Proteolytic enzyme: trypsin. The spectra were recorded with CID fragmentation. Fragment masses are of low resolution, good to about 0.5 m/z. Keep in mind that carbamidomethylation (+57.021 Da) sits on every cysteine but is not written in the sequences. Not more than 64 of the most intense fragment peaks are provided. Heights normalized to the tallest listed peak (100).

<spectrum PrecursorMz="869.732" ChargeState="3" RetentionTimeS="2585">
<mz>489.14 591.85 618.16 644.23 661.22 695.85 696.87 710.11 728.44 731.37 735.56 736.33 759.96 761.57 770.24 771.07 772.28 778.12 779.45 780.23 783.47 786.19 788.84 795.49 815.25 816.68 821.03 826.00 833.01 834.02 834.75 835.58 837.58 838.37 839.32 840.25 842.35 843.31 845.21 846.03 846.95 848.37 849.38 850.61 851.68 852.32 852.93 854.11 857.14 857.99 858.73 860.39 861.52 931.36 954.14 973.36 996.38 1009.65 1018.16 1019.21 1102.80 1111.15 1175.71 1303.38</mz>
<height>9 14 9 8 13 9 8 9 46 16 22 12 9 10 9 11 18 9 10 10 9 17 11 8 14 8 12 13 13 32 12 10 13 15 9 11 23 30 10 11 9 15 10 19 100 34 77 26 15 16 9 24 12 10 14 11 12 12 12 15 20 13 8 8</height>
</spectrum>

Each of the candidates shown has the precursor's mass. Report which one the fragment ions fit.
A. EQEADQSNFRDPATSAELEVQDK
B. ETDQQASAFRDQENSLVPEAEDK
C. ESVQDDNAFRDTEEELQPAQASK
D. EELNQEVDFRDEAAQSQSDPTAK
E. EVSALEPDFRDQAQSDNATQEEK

A, i.e. EQEADQSNFRDPATSAELEVQDK. Tally of matched b and y ions: 15 for A, 3 for B, 1 for C, 6 for D and 2 for E.

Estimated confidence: very strong, 99%
Peaks accounted for: y7 860.39, y6 731.37, y17²⁺ 954.14, y20²⁺ 1111.15, y18²⁺ 1018.16, y7 M+1 861.52, y8 931.36, y4 489.14, y5 618.16, b14²⁺ 795.49, y12²⁺ 644.23, y21²⁺ 1175.71